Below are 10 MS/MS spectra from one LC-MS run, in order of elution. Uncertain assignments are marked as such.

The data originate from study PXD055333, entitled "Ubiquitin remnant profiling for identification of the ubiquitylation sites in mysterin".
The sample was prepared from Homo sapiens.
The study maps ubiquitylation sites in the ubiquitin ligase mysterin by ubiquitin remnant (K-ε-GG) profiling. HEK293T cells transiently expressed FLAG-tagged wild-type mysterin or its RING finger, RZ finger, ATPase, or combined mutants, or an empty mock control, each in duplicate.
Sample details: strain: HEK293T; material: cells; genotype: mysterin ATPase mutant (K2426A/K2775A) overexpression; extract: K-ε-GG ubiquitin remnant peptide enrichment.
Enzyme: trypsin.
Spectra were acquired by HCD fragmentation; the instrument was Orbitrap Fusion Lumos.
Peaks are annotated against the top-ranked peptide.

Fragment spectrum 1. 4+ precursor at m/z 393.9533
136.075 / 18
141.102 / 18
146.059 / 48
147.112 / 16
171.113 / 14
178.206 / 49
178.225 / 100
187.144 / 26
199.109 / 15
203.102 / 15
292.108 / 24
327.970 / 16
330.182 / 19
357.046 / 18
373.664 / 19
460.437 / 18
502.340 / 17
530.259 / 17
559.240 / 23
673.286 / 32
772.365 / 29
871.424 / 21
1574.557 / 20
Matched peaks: 559.240 (y4) | 673.286 (y5) | 772.365 (y6) | 871.424 (y7) | 203.102 (b2)
Potential peptides:
  TTLGSK[+114.0429]VVNSC[+57.0215]HR (90%)
Theoretical neutral mass: 1571.7838 Da | Observed mass: 1571.784 Da

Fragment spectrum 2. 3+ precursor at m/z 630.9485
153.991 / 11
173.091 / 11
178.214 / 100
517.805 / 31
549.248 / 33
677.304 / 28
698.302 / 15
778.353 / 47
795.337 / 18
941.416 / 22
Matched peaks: 549.248 (y4) | 677.304 (y5) | 778.353 (y6) | 941.416 (y7)
Potential peptides:
  SDVNK[+114.0429]EYYTQNMER (90%)
Theoretical neutral mass: 1889.8214 Da | Observed mass: 1889.824 Da

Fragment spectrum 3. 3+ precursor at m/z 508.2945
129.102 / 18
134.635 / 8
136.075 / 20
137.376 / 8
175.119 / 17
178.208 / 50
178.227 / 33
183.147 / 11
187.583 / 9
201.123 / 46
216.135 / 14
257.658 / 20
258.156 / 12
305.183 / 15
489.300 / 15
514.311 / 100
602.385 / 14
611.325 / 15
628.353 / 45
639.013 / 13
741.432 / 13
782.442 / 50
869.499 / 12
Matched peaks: 175.119 (y1) | 514.311 (y3) | 257.658 (y3++) | 628.353 (y4) | 741.432 (y5) | 869.499 (y7) | 782.442 (b8) | 611.325 (y4-NH3) | 201.123 (a2) | 216.135 (internal SK)
Potential peptides:
  DLSKPIGALNPK[+114.0429]R (90%)
Theoretical neutral mass: 1521.8627 Da | Observed mass: 1521.862 Da

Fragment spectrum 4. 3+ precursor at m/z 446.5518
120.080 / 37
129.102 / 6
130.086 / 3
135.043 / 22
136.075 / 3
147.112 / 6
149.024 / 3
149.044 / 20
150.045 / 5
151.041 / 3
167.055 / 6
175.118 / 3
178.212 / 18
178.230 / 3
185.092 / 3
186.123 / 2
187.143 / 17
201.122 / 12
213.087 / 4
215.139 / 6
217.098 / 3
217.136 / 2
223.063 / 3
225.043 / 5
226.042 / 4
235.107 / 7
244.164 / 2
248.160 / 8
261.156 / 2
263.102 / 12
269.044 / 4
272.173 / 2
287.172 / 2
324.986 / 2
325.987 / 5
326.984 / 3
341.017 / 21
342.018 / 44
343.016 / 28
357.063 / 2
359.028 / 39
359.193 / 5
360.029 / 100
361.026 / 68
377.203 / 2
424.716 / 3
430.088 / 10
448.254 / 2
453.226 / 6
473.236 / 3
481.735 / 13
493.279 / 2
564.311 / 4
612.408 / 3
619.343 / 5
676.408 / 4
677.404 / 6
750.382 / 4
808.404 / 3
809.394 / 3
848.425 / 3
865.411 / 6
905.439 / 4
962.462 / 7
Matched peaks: 147.112 (y1) | 248.160 (y2) | 377.203 (y3) | 619.343 (y4) | 750.382 (y5) | 865.411 (y6) | 962.462 (y7) | 481.735 (y7++) | 263.102 (b2) | 473.236 (b4) | 129.102 (y1-H2O) | 130.086 (y1-NH3) | 359.193 (y3-H2O) | 235.107 (a2) | 120.080 (imm. F)
Potential peptides:
  FDLPDMK[+114.0429]ETK (99%)
Theoretical neutral mass: 1336.6333 Da | Observed mass: 1336.634 Da

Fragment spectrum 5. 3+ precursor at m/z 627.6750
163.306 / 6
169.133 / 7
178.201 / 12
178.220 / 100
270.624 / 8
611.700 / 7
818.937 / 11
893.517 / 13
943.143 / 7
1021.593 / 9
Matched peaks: 893.517 (y8) | 1021.593 (y10) | 818.937 (y14++)
Potential peptides:
  LMMEK[+114.0429]LGAPQTHLGLK (60%)
Observed mass: 1880.003 Da

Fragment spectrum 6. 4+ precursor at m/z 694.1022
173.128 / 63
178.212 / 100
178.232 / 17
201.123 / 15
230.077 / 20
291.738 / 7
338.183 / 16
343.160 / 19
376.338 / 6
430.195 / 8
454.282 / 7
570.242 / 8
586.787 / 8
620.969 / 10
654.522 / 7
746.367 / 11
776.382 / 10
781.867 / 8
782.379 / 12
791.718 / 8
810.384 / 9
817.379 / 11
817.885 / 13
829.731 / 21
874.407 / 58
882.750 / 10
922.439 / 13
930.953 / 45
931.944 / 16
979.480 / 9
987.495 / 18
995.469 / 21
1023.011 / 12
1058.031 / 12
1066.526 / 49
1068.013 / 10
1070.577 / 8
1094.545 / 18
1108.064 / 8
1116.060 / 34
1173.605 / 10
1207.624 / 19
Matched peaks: 776.382 (y5) | 781.867 (y11++) | 817.379 (y12++) | 874.407 (y13++) | 930.953 (y14++) | 620.969 (y14+++) | 987.495 (y15++) | 1023.011 (y16++) | 1066.526 (y17++) | 1116.060 (y18++) | 201.123 (b2) | 430.195 (b4) | 922.439 (y14-NH3++) | 173.128 (a2) | 230.077 (internal ND) | 343.160 (internal NDI) | 817.885 (y12++ iso1)
Potential peptides:
  TVNDIVSALLNAEDEKREEEK[+114.0429]EK (70%)
  TVNDIVSALLNAEDEKREEEKEK[+114.0429] (20%)
  TVNDIVSALLNAEDEK[+114.0429]REEEKEK (10%)
These differ only in where the modification sits.
Observed mass: 2772.380 Da

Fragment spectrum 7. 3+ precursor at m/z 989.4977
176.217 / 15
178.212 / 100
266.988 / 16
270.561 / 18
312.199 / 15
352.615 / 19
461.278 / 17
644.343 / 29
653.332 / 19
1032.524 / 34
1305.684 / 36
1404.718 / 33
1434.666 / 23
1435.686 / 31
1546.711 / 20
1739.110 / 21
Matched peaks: 461.278 (y4) | 1032.524 (y9) | 1434.666 (y12) | 1305.684 (b11) | 653.332 (b11++) | 644.343 (b11-H2O++)
Potential peptides:
  EVVK[+114.0429]HPSVESVVQC[+57.0215]EIDEDVIQVSK (60%)
Observed mass: 2965.471 Da

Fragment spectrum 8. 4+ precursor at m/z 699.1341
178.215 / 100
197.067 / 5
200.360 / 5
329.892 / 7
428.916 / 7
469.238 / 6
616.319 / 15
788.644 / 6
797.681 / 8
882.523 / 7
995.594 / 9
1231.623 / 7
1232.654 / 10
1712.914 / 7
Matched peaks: 1231.623 (y10) | 616.319 (y10++) | 882.523 (b7) | 995.594 (b8)
Potential peptides:
  RLK[+114.0429]AELGIPLEEVPPEEINYLTR (60%)
Observed mass: 2792.507 Da

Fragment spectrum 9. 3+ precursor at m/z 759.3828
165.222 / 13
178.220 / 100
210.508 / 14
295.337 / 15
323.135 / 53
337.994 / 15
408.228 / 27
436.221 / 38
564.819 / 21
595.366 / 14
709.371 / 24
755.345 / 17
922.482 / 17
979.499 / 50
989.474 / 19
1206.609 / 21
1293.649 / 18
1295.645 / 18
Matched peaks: 709.371 (y4) | 922.482 (y6) | 979.499 (y7) | 1206.609 (y9) | 1293.649 (y10) | 323.135 (b3) | 436.221 (b4) | 408.228 (a4)
Potential peptides:
  [-17.0265]-QNPLLAEAYSNLGNVYK[+114.0429]ER (90%)
Theoretical neutral mass: 2275.1233 Da | Observed mass: 2275.127 Da

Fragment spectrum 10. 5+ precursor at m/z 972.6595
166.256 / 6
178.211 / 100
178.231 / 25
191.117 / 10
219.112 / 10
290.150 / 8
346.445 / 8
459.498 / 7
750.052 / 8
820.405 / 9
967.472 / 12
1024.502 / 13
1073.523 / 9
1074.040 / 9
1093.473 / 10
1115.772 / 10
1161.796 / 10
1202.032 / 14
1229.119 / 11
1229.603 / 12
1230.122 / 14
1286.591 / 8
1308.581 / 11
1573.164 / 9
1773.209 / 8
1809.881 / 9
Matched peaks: 967.472 (y14++) | 1073.523 (y16++) | 1229.119 (y19++) | 219.112 (b2) | 290.150 (b3) | 1202.032 (b20++) | 191.117 (a2)
Potential peptides:
  AFALNDLDDYEKHFTVMNYDPDVVLK[+114.0429]QVHC[+57.0215]EEFIPEFEK (50%)
  AFALNDLDDYEKHFTVMNYDPDVVLKQVHC[+57.0215]EEFIPEFEK[+114.0429] (5%)
These differ only in where the modification sits.
Observed mass: 4858.261 Da